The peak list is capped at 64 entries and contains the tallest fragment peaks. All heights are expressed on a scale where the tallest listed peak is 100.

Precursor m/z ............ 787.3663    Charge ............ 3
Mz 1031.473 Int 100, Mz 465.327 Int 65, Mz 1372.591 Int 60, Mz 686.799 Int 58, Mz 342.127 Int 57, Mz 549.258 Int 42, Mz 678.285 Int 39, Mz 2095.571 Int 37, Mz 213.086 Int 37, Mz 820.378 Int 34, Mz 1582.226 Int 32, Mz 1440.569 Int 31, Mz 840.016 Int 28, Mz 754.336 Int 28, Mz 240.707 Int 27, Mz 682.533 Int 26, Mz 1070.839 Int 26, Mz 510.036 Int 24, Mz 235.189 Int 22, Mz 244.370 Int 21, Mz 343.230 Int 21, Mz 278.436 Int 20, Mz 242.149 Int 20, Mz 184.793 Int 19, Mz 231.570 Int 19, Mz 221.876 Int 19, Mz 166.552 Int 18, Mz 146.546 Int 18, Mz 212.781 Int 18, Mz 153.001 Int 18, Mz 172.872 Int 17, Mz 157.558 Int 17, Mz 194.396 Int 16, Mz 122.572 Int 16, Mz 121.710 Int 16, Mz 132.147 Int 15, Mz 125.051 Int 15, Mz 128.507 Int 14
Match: TTNGSVVETVPDEPNGDVSAESR
Confidence in the match: low
Alternatives: none
Precursor neutral mass: 2359.077 Da
Ions assigned:
1031.473 → y10+
1372.591 → y13+
686.799 → y13++
342.127 → int. PDE
549.258 → y5+
678.285 → y13-NH3++
820.378 → y8+
122.572 → y2-H2O++

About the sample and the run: This one is from Arabidopsis thaliana. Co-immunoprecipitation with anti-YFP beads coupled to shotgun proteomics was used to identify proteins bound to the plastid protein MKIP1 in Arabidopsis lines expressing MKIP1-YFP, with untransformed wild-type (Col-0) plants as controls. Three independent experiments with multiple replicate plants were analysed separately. Conditions of this sample: strain: Col-0; extract: anti-YFP co-immunoprecipitate. Protein cleavage by trypsin. The instrument used was Q Exactive. Fragment peaks have been charge-reduced to 1+ wherever their charge could be determined.